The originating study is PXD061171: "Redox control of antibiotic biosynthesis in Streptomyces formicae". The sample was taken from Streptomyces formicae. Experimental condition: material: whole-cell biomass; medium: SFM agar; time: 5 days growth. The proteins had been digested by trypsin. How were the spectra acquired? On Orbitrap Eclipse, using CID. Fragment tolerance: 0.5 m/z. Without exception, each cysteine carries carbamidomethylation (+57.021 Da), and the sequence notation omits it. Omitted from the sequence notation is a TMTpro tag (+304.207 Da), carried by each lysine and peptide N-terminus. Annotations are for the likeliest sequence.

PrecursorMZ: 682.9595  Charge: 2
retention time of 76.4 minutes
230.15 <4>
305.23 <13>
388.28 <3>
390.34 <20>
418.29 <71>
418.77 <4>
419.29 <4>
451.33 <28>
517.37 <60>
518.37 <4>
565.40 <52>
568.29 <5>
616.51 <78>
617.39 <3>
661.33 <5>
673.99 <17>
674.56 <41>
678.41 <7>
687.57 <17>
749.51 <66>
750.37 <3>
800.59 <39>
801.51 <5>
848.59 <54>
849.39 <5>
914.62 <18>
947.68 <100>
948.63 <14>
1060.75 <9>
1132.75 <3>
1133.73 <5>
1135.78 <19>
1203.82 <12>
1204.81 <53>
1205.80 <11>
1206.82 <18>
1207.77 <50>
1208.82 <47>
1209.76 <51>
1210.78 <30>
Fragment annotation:
- 390.34: a1
- 418.29: b1
- 451.33: y1
- 517.37: b2
- 518.37: b2 isotope
- 661.33: y4-NH3
- 673.99: parent-H2O++
- 678.41: y4
- 687.57: b4
- 801.51: b6
- 848.59: y6
- 914.62: b7
- 947.68: y7
- 948.63: y7 isotope
Call: IVGLGGIK (very strong)
Molecular formula: C51[13C]14H115N11[15N]4O15
Calculated monoisotopic mass: 1363.9048 Da
Precursor mass error: -0.3 ppm
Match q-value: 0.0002
From protein: DNA topoisomerase (ATP-hydrolyzing) (KY5_5972c, A0A291QGQ2)
Protein positions: 235-242
Taxon: Streptomyces formicae
Residues the ladder does not order: G3-L4